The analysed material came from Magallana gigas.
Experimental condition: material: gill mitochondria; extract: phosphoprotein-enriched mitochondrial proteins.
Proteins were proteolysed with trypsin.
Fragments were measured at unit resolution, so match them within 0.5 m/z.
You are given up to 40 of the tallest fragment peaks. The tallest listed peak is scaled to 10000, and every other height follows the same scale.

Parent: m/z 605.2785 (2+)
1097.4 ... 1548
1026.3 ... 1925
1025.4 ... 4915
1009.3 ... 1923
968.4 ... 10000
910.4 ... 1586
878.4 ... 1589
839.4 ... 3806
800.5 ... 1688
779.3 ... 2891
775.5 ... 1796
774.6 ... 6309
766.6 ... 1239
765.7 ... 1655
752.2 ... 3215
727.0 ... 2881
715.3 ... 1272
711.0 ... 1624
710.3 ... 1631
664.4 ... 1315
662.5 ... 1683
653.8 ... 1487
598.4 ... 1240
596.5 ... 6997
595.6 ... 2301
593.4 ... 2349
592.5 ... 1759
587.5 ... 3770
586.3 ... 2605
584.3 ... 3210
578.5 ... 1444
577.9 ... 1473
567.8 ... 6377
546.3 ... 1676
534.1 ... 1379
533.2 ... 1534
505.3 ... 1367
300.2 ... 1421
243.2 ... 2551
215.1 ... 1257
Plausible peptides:
  LADMDMGEVTK [confident]
Modified residues: none | Elemental formula: C49H84N12O19S2 | Mass error: +0.6 ppm | Explained intensity: 24% | Bond coverage: 5 of 10 | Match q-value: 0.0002 | Order not shown by the fragments: L1-A2, G7-K11
Peak assignments:
ion	m/z
y(5)+	533.2
y(6)+	664.4
y(7)+	779.3
y(8)+	910.4
y(9)+	1025.4
b(3)+	300.2
b(5)+	546.3
parent-H2O++	596.5
y(9)+ iso1	1026.3